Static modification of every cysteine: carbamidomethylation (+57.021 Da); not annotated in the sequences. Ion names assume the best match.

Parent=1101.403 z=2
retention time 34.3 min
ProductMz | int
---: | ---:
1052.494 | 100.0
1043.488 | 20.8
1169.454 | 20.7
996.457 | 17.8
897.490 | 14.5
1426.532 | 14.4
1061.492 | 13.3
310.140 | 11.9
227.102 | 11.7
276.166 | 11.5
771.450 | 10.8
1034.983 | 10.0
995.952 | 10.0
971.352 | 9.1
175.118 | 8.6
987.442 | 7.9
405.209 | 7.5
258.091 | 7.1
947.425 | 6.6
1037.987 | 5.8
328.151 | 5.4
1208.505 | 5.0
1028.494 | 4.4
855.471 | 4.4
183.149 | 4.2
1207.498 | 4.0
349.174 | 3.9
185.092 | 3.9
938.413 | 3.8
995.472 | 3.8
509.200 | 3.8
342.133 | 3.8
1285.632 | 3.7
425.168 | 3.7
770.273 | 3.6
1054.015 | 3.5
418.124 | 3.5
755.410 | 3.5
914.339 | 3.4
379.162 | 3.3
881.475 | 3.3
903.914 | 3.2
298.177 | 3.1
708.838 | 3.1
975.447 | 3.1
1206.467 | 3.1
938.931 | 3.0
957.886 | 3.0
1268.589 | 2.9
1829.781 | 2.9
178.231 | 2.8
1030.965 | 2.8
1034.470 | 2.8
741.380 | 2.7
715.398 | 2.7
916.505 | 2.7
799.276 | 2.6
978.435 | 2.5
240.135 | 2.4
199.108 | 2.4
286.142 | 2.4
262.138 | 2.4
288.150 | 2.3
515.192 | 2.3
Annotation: 262.138: y2 | 349.174: y3 | 509.200: y4 | 770.273: y6 | 914.339: y8 | 971.352: y9 | 1169.454: y11 | 1426.532: y13
Candidate: (+42.01)-MDPETCPCPTGGSCTCSDK 0.90
PTMs: acetylation on the N-terminus
Elemental formula: C83H132N24O36S5
Explained intensity: 13%
Species: Mus musculus
Order not shown by the fragments: M1-C6, P7-C8, P9-T10, G12-S13, C14-T15, D18-K19

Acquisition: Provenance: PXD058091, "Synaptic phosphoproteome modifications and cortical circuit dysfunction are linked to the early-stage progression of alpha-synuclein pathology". The sample analysed here came from Mus musculus. Conditions of this sample: strain: C57; material: sensorimotor cortex homogenate; treatment: monomeric alpha-synuclein (control); time: 3 months post-injection; extract: phosphopeptide enrichment (PolyMAC). Digestion: trypsin. Setup: Orbitrap Fusion Lumos, HCD.